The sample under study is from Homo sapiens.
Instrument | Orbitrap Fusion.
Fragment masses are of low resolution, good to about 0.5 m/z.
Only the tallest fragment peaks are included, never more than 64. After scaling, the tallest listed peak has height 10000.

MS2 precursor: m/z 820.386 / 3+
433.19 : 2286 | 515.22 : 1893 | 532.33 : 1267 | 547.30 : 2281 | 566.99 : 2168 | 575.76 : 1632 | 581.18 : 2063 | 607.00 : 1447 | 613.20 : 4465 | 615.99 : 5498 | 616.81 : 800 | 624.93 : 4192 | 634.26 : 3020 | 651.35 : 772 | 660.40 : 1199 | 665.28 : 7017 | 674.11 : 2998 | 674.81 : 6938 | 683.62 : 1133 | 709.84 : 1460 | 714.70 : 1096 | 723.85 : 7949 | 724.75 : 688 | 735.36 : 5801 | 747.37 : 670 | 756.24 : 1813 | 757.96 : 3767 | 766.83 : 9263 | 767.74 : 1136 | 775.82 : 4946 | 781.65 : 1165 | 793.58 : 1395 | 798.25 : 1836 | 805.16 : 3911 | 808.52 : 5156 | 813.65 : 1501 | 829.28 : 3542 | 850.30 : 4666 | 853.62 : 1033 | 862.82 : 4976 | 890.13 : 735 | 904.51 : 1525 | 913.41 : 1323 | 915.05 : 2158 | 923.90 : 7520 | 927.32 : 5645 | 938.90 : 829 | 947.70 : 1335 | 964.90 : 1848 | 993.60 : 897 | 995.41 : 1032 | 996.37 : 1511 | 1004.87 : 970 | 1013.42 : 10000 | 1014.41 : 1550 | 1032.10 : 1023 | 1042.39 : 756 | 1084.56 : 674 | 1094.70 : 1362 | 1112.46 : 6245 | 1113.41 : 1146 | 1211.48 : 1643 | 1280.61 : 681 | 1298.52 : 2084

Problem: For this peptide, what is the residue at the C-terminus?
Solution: Lysine, written K.

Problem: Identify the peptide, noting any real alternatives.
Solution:
1) [TMT6plex]-S[Phospho]TDGQEPHSVVYDTSNGK[TMT6plex] - fairly confident, 90%
2) [TMT6plex]-ST[Phospho]DGQEPHSVVYDTSNGK[TMT6plex] - doubtful, 5%

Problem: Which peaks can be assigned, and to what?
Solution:
* 433.19 = y2
* 515.22 = b3-H3PO4
* 532.33 = b8-H3PO4^2
* 547.30 = y3
* 575.76 = b9-H3PO4^2
* 581.18 = b8^2
* 613.20 = b3
* 624.93 = b9^2
* 634.26 = y4
* 665.28 = b10-H2O^2
* 714.70 = b11-H2O^2
* 723.85 = b11^2
* 735.36 = y5
* 756.24 = b12-H3PO4^2
* 766.83 = y12^2
* 798.25 = b5
* 805.16 = b12^2
* 829.28 = b6-H3PO4
* 850.30 = y6
* 862.82 = b13^2
* 904.51 = b14-H2O^2
* 913.41 = b14^2
* 915.05 = y15-H2O^2
* 923.90 = y15^2
* 927.32 = b6
* 964.90 = b16-H3PO4^2
* 993.60 = b17-H3PO4^2
* 995.41 = y7-H2O
* 996.37 = y7-NH3 or a7
* 1004.87 = b16-H2O^2
* 1013.42 = y7
* 1014.41 = y7 13C
* 1032.10 = y17^2
* 1042.39 = b17^2
* 1112.46 = y8
* 1113.41 = y8 13C
* 1211.48 = y9
* 1280.61 = y10-H2O
* 1298.52 = y10

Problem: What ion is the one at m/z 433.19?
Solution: It is y2 at m/z 433.19: the last 2 residues (GK), charge 1+.

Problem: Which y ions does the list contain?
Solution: y2, y3, y4, y5, y6, y7, y8, y9, y10, y12, y15 and y17.